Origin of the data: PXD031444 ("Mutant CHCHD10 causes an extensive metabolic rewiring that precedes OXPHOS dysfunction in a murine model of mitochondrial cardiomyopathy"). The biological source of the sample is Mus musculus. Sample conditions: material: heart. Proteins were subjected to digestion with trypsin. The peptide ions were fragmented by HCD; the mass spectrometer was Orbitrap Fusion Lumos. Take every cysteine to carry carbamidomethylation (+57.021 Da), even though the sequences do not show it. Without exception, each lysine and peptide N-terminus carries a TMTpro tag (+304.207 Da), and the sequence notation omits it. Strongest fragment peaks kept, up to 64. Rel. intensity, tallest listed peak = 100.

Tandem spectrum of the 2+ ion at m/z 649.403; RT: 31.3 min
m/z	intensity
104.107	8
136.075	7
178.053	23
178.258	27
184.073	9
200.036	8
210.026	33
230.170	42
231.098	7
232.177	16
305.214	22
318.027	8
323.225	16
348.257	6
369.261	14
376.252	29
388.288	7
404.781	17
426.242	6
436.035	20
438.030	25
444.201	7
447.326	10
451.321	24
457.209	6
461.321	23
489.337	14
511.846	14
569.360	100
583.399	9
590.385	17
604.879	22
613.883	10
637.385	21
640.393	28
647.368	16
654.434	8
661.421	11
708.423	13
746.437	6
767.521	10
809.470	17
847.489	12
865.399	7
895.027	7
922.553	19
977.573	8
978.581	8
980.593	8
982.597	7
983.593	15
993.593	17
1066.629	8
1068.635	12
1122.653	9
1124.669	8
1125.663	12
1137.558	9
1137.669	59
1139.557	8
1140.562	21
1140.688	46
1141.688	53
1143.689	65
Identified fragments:
y1	451.32
y3	637.39
y4	708.42
y5	809.47
y6	922.55
b1	376.25
b2	489.34
b3	590.39
b4	661.42
b6	847.49
a1	348.26
precursor-H2O^2	640.39
whole tag	305.21
Possible peptides:
1. ALTAGEK (0.99)
PTMs: only the fixed ones | Theoretical neutral mass: 1296.7898 Da | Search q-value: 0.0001 | Measured neutral mass: 1296.791 Da